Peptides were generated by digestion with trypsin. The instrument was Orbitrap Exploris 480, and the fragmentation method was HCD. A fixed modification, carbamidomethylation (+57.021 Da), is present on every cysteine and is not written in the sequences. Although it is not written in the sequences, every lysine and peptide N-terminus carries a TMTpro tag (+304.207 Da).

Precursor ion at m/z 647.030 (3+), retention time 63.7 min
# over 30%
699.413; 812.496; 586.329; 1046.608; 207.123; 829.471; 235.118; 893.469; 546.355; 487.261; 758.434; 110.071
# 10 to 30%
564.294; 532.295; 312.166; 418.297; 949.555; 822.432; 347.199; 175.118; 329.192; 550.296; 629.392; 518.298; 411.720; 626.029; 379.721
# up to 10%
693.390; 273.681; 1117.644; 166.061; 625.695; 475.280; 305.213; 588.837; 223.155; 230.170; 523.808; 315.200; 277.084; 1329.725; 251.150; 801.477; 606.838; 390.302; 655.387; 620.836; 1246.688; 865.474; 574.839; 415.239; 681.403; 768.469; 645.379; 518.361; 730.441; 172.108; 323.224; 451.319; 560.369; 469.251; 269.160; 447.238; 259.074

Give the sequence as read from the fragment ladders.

The 3+ precursor at m/z 647.030 corresponds to a neutral mass of 1938.068 Da.

The y-ion series, read from the C-terminus, with a start of 19.018 (water plus a proton):
y1 175.118: +156.100 = R
y3 329.192: +154.074 = a mass that would fit G + P
y5 487.261: +158.069 = a mass that would fit A + S, or G + T
y6 586.329: +99.068 = V
y7 699.413: +113.084 = L/I
y8 812.496: +113.083 = L/I
y9 949.555: +137.059 = H
y10 1046.608: +97.053 = P
y11 1117.644: +71.036 = A
y12 1246.688: +129.044 = E
End of the y ladder to MH+: 692.39 = an unassigned stretch

b series (read from the N-terminus; start 1.007, a proton):
b1 418.297: +417.290 = L/I with the terminal +304.21
b2 546.355: +128.058 = Q
b3 693.390: +147.035 = M(+15.99)
b4 822.432: +129.042 = E
b5 893.469: +71.037 = A

These singly charged ions give only part of the sequence: LQM(+15.99)EAPHLLV<gap 158.069><gap 154.074>R. Leu and Ile weigh the same, so both are written L.

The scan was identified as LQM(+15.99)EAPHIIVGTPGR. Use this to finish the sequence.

The gap of 158.069 is GT, calculated 158.069.
The gap of 154.074 is PG, calculated 154.074.
Calculated mass 1938.068 Da; observed 1938.068 Da.

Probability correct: 0.99
Marked peaks: 110.071 [Imm-H]; 175.118 [y1]; 207.123 [PH-CO internal]; 223.155 [HI-CO internal]; 235.118 [PH internal]; 251.150 [HI internal]; 259.074 [M(+15.99)E-H2O internal]; 277.084 [M(+15.99)E internal]; 305.213 [cleaved tag]; 312.166 [y3-NH3]; 329.192 [y3]; 390.302 [a1]; 418.297 [b1]; 469.251 [y5-H2O]; 475.280 [y9 2+]; 487.261 [y5]; 518.361 [a2]; 523.808 [y10 2+]; 546.355 [b2]; 564.294 [b7 2+]; 586.329 [y6]; 620.836 [b8 2+]; 625.695 [prec-CH4SO 3+]; 626.029 [prec-CH4SO 3+ M+1]; 629.392 [b3-CH4SO]; 681.403 [y7-H2O]; 693.390 [b3]; 699.413 [y7]; 758.434 [b4-CH4SO]; 812.496 [y8]; 822.432 [b4]; 829.471 [b5-CH4SO]; 865.474 [a5]; 893.469 [b5]; 949.555 [y9]; 1046.608 [y10]; 1117.644 [y11]; 1246.688 [y12]; 1329.725 [y13-CH4SO]